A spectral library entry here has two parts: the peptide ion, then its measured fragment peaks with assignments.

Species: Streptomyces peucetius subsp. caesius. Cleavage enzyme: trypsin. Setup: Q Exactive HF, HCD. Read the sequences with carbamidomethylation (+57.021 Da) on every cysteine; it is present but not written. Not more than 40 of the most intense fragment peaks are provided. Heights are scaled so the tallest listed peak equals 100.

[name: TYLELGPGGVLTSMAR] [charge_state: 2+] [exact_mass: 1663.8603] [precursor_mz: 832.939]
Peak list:
1. m/z:120.081, y:8
2. m/z:129.103, y:7
3. m/z:136.076, y:20, label:immonium Y
4. m/z:175.119, y:17, label:y1
5. m/z:183.150, y:7
6. m/z:197.128, y:6, label:int. LT-H2O
7. m/z:208.109, y:11
8. m/z:211.145, y:9
9. m/z:215.139, y:10, label:int. LT
10. m/z:237.124, y:55, label:a2
11. m/z:242.150, y:10
12. m/z:243.134, y:28, label:int. LE
13. m/z:246.157, y:6, label:y2
14. m/z:249.160, y:6
15. m/z:265.118, y:55, label:b2
16. m/z:313.188, y:6
17. m/z:360.193, y:7, label:b3-H2O
18. m/z:369.122, y:11
19. m/z:378.203, y:20, label:b3
20. m/z:406.199, y:6, label:int. YLE
21. m/z:489.236, y:6, label:b4-H2O
22. m/z:507.243, y:12, label:b4
23. m/z:565.276, y:9, label:y5
24. m/z:678.359, y:13, label:y6
25. m/z:717.391, y:9
26. m/z:823.894, y:15
27. m/z:824.947, y:6
28. m/z:830.483, y:6
29. m/z:891.473, y:9, label:y9
30. m/z:988.525, y:69, label:y10
31. m/z:1016.563, y:6
32. m/z:1017.556, y:7
33. m/z:1028.543, y:8
34. m/z:1045.547, y:100, label:y11
35. m/z:1158.632, y:33, label:y12
36. m/z:1212.602, y:8
37. m/z:1287.678, y:16, label:y13
38. m/z:1400.745, y:6, label:y14
39. m/z:1439.693, y:8
40. m/z:1648.901, y:7
Probability correct: 99%

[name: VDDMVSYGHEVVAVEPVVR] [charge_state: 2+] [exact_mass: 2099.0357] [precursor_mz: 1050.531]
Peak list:
1. m/z:175.119, y:31, label:y1
2. m/z:195.088, y:8, label:int. GH
3. m/z:197.129, y:9, label:int. PV
4. m/z:215.104, y:7, label:b2
5. m/z:224.816, y:10
6. m/z:247.076, y:9, label:int. DM
7. m/z:301.511, y:11
8. m/z:330.129, y:83, label:b3
9. m/z:362.102, y:12, label:int. DDM
10. m/z:385.174, y:18
11. m/z:433.176, y:13, label:a4
12. m/z:453.282, y:11, label:y4-NH3
13. m/z:461.170, y:34, label:b4
14. m/z:470.309, y:100, label:y4
15. m/z:562.213, y:10
16. m/z:599.351, y:33, label:y5
17. m/z:673.288, y:9
18. m/z:698.424, y:20, label:y6
19. m/z:769.455, y:58, label:y7
20. m/z:770.910, y:11, label:y14^2+
21. m/z:868.525, y:57, label:y8
22. m/z:943.472, y:10, label:y17^2+
23. m/z:967.595, y:50, label:y9
24. m/z:976.417, y:7, label:a9
25. m/z:1004.415, y:13, label:b9
26. m/z:1096.638, y:56, label:y10
27. m/z:1133.445, y:28, label:b10
28. m/z:1134.465, y:10
29. m/z:1232.532, y:26, label:b11
30. m/z:1233.727, y:31
31. m/z:1234.708, y:20
32. m/z:1290.719, y:89, label:y12
33. m/z:1331.590, y:12, label:b12
34. m/z:1453.774, y:28, label:y13
35. m/z:1501.698, y:9, label:b14
36. m/z:1540.819, y:72, label:y14
37. m/z:1630.710, y:12
38. m/z:1631.745, y:7
39. m/z:1639.872, y:8, label:y15
40. m/z:1640.896, y:8
Probability correct: 99%

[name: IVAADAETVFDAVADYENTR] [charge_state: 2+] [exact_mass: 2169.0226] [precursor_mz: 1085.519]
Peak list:
1. m/z:171.113, y:7, label:int. VA
2. m/z:175.119, y:14, label:y1
3. m/z:183.113, y:6
4. m/z:185.165, y:40, label:a2
5. m/z:187.071, y:6, label:int. AD
6. m/z:201.087, y:8, label:int. AE
7. m/z:213.160, y:41, label:b2
8. m/z:258.109, y:20, label:int. AAD
9. m/z:276.167, y:6, label:y2
10. m/z:284.123, y:7
11. m/z:284.197, y:29, label:b3
12. m/z:329.146, y:14, label:int. AADA
13. m/z:357.177, y:14, label:int. VAAD
14. m/z:383.193, y:8
15. m/z:390.210, y:17, label:y3
16. m/z:399.151, y:6
17. m/z:428.210, y:8
18. m/z:458.188, y:11
19. m/z:470.188, y:6
20. m/z:470.260, y:11, label:b5
21. m/z:496.276, y:7
22. m/z:519.251, y:11, label:y4
23. m/z:541.224, y:11
24. m/z:557.260, y:7
25. m/z:569.253, y:8
26. m/z:640.294, y:18
27. m/z:682.316, y:71, label:y5
28. m/z:753.380, y:11, label:b8-H2O
29. m/z:797.344, y:22, label:y6
30. m/z:868.380, y:45, label:y7
31. m/z:967.448, y:28, label:y8
32. m/z:1038.484, y:52, label:y9
33. m/z:1153.511, y:36, label:y10
34. m/z:1300.583, y:100, label:y11
35. m/z:1399.650, y:34, label:y12
36. m/z:1500.700, y:42, label:y13
37. m/z:1502.676, y:9
38. m/z:1629.723, y:17
39. m/z:1700.780, y:14, label:y15
40. m/z:1815.796, y:7, label:y16
Probability correct: 99%

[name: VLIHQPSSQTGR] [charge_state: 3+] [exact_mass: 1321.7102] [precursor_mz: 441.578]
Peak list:
1. m/z:110.072, y:61, label:immonium H
2. m/z:155.092, y:10
3. m/z:166.061, y:18
4. m/z:175.119, y:25, label:y1
5. m/z:185.165, y:54, label:a2
6. m/z:207.088, y:10
7. m/z:213.161, y:12, label:b2
8. m/z:223.155, y:11
9. m/z:224.114, y:13
10. m/z:224.278, y:25
11. m/z:232.142, y:9, label:y2
12. m/z:234.123, y:10
13. m/z:235.083, y:48
14. m/z:242.150, y:11
15. m/z:249.097, y:12
16. m/z:251.150, y:49
17. m/z:252.110, y:56
18. m/z:266.125, y:35, label:y5-NH3^2+
19. m/z:292.104, y:9
20. m/z:301.510, y:17
21. m/z:309.128, y:11
22. m/z:333.188, y:23, label:y3
23. m/z:364.234, y:15, label:int. LIH
24. m/z:379.209, y:37, label:int. IHQ
25. m/z:384.233, y:33
26. m/z:415.219, y:16
27. m/z:423.735, y:15
28. m/z:424.228, y:39
29. m/z:432.739, y:17
30. m/z:460.288, y:24
31. m/z:481.726, y:21
32. m/z:499.243, y:16, label:y9^2+
33. m/z:548.277, y:23, label:y5
34. m/z:573.368, y:20
35. m/z:630.395, y:100
36. m/z:714.346, y:9, label:y7-H2O
37. m/z:732.364, y:96, label:y7
38. m/z:843.391, y:18, label:y8-NH3
39. m/z:860.431, y:29, label:y8
40. m/z:861.416, y:10
Probability correct: 99%

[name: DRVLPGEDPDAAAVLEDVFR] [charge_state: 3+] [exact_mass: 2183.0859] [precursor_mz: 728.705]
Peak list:
1. m/z:159.077, y:9
2. m/z:159.092, y:26
3. m/z:175.119, y:30, label:y1
4. m/z:183.149, y:11
5. m/z:200.140, y:11
6. m/z:213.087, y:52, label:int. DP
7. m/z:227.103, y:12
8. m/z:228.135, y:17
9. m/z:240.135, y:13
10. m/z:284.124, y:43, label:int. PGE
11. m/z:299.171, y:14
12. m/z:305.161, y:11, label:y2-NH3
13. m/z:322.187, y:12, label:y2
14. m/z:328.115, y:16, label:int. DPD
15. m/z:355.202, y:14
16. m/z:399.152, y:48, label:int. PGED
17. m/z:421.256, y:45, label:y3
18. m/z:456.294, y:11, label:a4
19. m/z:484.289, y:76, label:b4
20. m/z:536.284, y:31, label:y4
21. m/z:583.277, y:20, label:b11^2+
22. m/z:611.231, y:19, label:int. PGEDPD
23. m/z:618.798, y:14, label:b12^2+
24. m/z:654.318, y:11, label:b13^2+
25. m/z:665.326, y:56, label:y5
26. m/z:746.412, y:10
27. m/z:767.406, y:30, label:b7
28. m/z:768.399, y:12
29. m/z:778.410, y:94, label:y6
30. m/z:877.478, y:63, label:y7
31. m/z:882.432, y:100, label:b8
32. m/z:948.516, y:52, label:y8
33. m/z:1019.551, y:25, label:y9
34. m/z:1059.569, y:17
35. m/z:1090.591, y:9, label:y10
36. m/z:1094.509, y:30, label:b10
37. m/z:1158.630, y:8
38. m/z:1165.552, y:13, label:b11
39. m/z:1229.673, y:9
40. m/z:1307.631, y:19, label:b13
Probability correct: 99%

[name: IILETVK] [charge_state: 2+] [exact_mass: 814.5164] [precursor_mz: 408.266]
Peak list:
1. m/z:60.045, y:2
2. m/z:69.070, y:4
3. m/z:70.066, y:5
4. m/z:72.081, y:9, label:immonium V
5. m/z:84.045, y:2, label:immonium E-H2O
6. m/z:84.081, y:3, label:immonium K-NH3
7. m/z:86.097, y:100, label:immonium L/I
8. m/z:86.106, y:2
9. m/z:87.056, y:1
10. m/z:87.095, y:1
11. m/z:110.071, y:3
12. m/z:120.081, y:2
13. m/z:129.103, y:5, label:y1-H2O
14. m/z:130.086, y:3, label:y1-NH3
15. m/z:136.076, y:1
16. m/z:143.118, y:3
17. m/z:147.113, y:7, label:y1
18. m/z:158.093, y:2
19. m/z:173.128, y:3, label:int. TV-CO
20. m/z:175.119, y:7
21. m/z:185.165, y:4
22. m/z:189.087, y:1
23. m/z:195.088, y:2
24. m/z:199.181, y:37, label:a2
25. m/z:201.125, y:1, label:int. TV
26. m/z:215.138, y:2, label:int. LE-CO
27. m/z:225.306, y:4
28. m/z:227.176, y:6, label:b2
29. m/z:243.134, y:6, label:int. LE
30. m/z:246.181, y:4, label:y2
31. m/z:301.501, y:2
32. m/z:324.129, y:2
33. m/z:326.170, y:6, label:int. LET-H2O
34. m/z:344.180, y:5, label:int. LET
35. m/z:347.227, y:7, label:y3
36. m/z:458.261, y:2, label:y4-H2O
37. m/z:476.270, y:4, label:y4
38. m/z:587.349, y:2
39. m/z:589.357, y:15, label:y5
40. m/z:702.439, y:3, label:y6
Probability correct: 99%